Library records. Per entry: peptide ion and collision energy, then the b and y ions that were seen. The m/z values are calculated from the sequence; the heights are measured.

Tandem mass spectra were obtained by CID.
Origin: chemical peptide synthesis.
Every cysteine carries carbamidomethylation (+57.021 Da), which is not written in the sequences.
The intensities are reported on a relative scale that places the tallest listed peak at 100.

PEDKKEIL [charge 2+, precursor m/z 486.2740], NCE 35
227.103 13 b2
245.186 4 y2
299.663 2 b5(2+)
342.130 10 b3
364.185 3 b6(2+)
373.226 2 y6(2+)
420.727 100 b7(2+)
437.748 4 y7(2+)
470.225 4 b4
502.324 3 y4
598.320 3 b5
630.419 7 y5
727.362 7 b6
745.445 22 y6
840.446 4 b7
874.488 5 y7

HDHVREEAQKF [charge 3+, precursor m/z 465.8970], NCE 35
166.086 19 y1
245.114 2 b4(2+)
253.093 48 b2
294.181 11 y2
311.663 3 y5(2+)
323.164 3 b5(2+)
387.686 29 b6(2+)
390.152 3 b3
422.240 1 y3
452.207 19 b7(2+)
454.235 38 y7(2+)
487.726 33 b8(2+)
489.220 3 b4
493.277 5 y4
503.769 5 y8(2+)
551.755 100 b9(2+)
572.299 49 y9(2+)
615.802 88 b10(2+)
622.320 2 y5
629.812 29 y10(2+)
774.364 2 b6
974.444 2 b8
1102.502 2 b9

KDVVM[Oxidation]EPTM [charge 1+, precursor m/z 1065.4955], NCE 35
343.198 2 b3
348.159 10 y3
442.266 11 b4
477.201 2 y4
589.301 11 b5
624.237 11 y5
718.344 100 b6
723.305 5 y6
815.397 5 b7
822.374 6 y7
916.444 28 b8
937.401 4 y8

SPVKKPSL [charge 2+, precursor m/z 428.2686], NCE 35
185.092 18 b2
219.134 3 y2
284.160 13 b3
316.187 19 y3
319.205 15 b6(2+)
336.226 36 y6(2+)
362.721 17 b7(2+)
384.753 100 y7(2+)
412.255 6 b4
444.282 23 y4
540.350 15 b5
572.377 52 y5
637.403 3 b6
671.445 37 y6
724.435 2 b7
768.498 1 y7

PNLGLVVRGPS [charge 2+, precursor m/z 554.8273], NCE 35
203.103 6 y2
212.103 40 b2
260.124 5 y3
307.685 2 y6(2+)
325.187 25 b3
382.208 10 b4
416.225 32 y4
425.269 4 b8(2+)
449.279 3 y9(2+)
453.780 5 b9(2+)
495.293 26 b5
502.306 38 b10(2+)
506.301 2 y10(2+)
515.294 72 y5
594.361 25 b6
614.362 89 y6
693.429 10 b7
727.446 27 y7
784.468 100 y8
849.531 21 b8
897.552 60 y9
906.552 12 b9
1003.605 3 b10
1011.595 10 y10

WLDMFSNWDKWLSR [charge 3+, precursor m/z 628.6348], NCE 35
300.171 6 b2
345.208 1 y5(2+)
375.235 1 y3
415.198 1 b3
561.314 3 y4
596.299 5 y9(2+)
669.833 21 y10(2+)
735.353 9 y11(2+)
792.867 100 y12(2+)
849.409 13 y13(2+)

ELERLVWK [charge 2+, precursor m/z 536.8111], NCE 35
333.192 12 y2
351.227 2 y5(2+)
432.261 2 y3
472.290 9 y7(2+)
528.278 100 b4
641.362 3 b5
701.446 3 y5
740.430 24 b6
830.488 3 y6
926.509 17 b7

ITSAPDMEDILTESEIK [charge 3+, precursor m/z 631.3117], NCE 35
215.139 6 b2
260.197 9 y2
353.685 12 y6(2+)
373.208 9 b4
389.239 15 y3
410.227 18 y7(2+)
466.769 9 y8(2+)
476.271 29 y4
524.282 6 y9(2+)
585.288 26 b6
588.803 9 y10(2+)
605.314 47 y5
706.362 100 y6
711.837 9 y12(2+)
716.328 6 b7
760.363 9 y13(2+)
795.882 21 y14(2+)
819.446 53 y7
839.398 15 y15(2+)
845.371 29 b8
889.922 6 y16(2+)
932.530 3 y8
960.398 12 b9
1073.482 18 b10
1186.566 3 b11

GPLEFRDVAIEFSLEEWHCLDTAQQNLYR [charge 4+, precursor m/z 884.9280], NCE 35
338.182 18 y2
347.188 1 y5(2+)
397.208 2 b4
411.217 4 y6(2+)
446.735 5 y7(2+)
451.266 9 y3
457.740 3 b8(2+)
493.259 4 b9(2+)
497.259 5 y8(2+)
506.909 1 y12(3+)
544.277 3 b5
549.801 9 b10(2+)
554.773 3 y9(2+)
565.309 34 y4
568.935 3 y13(3+)
611.315 3 y10(2+)
611.949 2 y14(3+)
614.322 20 b11(2+)
654.964 1 y15(3+)
687.856 16 b12(2+)
691.330 2 y11(2+)
692.658 2 y16(3+)
693.368 48 y5
700.378 5 b6
719.353 4 b18(3+)
721.669 2 y17(3+)
731.372 9 b13(2+)
759.860 7 y12(2+)
770.692 5 y18(3+)
772.697 6 b19(3+)
787.914 13 b14(2+)
810.391 13 b20(3+)
813.706 7 y19(3+)
815.405 5 b7
821.426 64 y6
848.734 12 b21(3+)
851.401 5 y20(3+)
852.436 34 b15(2+)
892.464 11 y7
906.095 12 b23(3+)
914.473 8 b8
917.420 26 y14(2+)
946.445 2 y23(3+)
948.781 11 b24(3+)
981.942 10 y15(2+)
985.510 22 b9
991.468 35 b25(3+)
993.511 18 y8
998.479 5 y24(3+)
1009.997 13 b17(2+)
1029.482 35 b26(3+)
1038.484 18 y16(2+)
1047.501 5 y25(3+)
1067.177 100 b27(3+)
1078.526 26 b18(2+)
1082.000 16 y17(2+)
1090.516 10 y26(3+)
1098.594 23 b10
1108.538 13 y9
1121.531 12 b28(3+)
1128.210 5 y27(3+)
1155.534 21 y18(2+)
1158.541 23 b19(2+)
1160.561 4 y28(3+)
1215.083 19 b20(2+)
1220.055 8 y19(2+)
1221.622 8 y10
1227.637 9 b11
1272.597 34 b21(2+)
1276.597 3 y20(2+)
1323.121 17 b22(2+)
1358.639 24 b23(2+)
1361.650 2 y22(2+)
1374.705 3 b12
1381.653 1 y11
1422.668 6 b24(2+)
1461.737 1 b13
1486.698 1 b25(2+)
1497.214 1 y24(2+)

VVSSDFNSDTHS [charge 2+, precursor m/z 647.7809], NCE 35
199.144 8 b2
243.109 1 y2
286.176 4 b3
344.156 5 y3
373.208 1 b4
459.183 4 y4
461.680 2 y8(2+)
488.235 8 b5
505.197 2 y9(2+)
546.215 10 y5
548.713 32 y10(2+)
595.260 13 b11(2+)
598.247 9 y11(2+)
635.304 5 b6
660.258 12 y6
749.346 3 b7
807.327 22 y7
836.378 1 b8
922.354 15 y8
951.405 4 b9
1009.386 16 y9
1052.453 1 b10
1096.418 100 y10
1195.486 1 y11

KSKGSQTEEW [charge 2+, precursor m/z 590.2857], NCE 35
205.097 23 y1
216.134 10 b2
334.140 11 y2
344.229 11 b3
359.198 3 b7(2+)
401.251 4 b4
423.719 9 b8(2+)
463.182 4 y3
488.283 100 b5
526.238 2 y9(2+)
564.230 13 y4
616.341 19 b6
692.289 4 y5
717.389 18 b7
779.321 2 y6
836.342 5 y7
846.432 76 b8
964.437 11 y8
975.474 69 b9
1051.469 38 y9

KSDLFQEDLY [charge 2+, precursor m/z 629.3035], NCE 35
182.081 13 y1
295.165 9 y2
296.160 1 b5(2+)
331.161 3 b3
410.192 4 y3
444.245 16 b4
482.225 13 b8(2+)
538.767 44 b9(2+)
539.235 22 y4
591.314 27 b5
667.293 15 y5
719.372 21 b6
814.362 11 y6
848.415 14 b7
927.446 1 y7
963.442 29 b8
1076.526 100 b9

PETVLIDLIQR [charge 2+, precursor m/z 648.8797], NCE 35
227.103 19 b2
303.178 12 y2
328.150 21 b3
379.232 1 y6(2+)
416.262 18 y3
427.219 22 b4
529.346 58 y4
535.832 7 y9(2+)
540.303 64 b5
600.353 6 y10(2+)
644.373 15 y5
653.387 4 b6
757.457 100 y6
768.414 17 b7
870.541 94 y7
881.498 8 b8
969.609 25 y8
994.582 7 b9
1070.657 57 y9
1122.641 6 b10
1199.699 4 y10

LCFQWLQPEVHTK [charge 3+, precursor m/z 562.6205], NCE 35
242.648 4 y4(2+)
248.160 1 y2
274.122 11 b2
355.695 25 y6(2+)
385.219 2 y3
419.725 3 y7(2+)
421.190 2 b3
476.267 3 y8(2+)
484.288 3 y4
549.249 8 b4
569.306 2 y9(2+)
613.330 2 y5
633.336 4 y10(2+)
706.870 71 y11(2+)
710.383 100 y6
719.850 5 b11(2+)
735.328 39 b5
770.374 1 b12(2+)
786.885 14 y12(2+)
838.442 11 y7
848.412 15 b6
951.526 1 y8
976.471 8 b7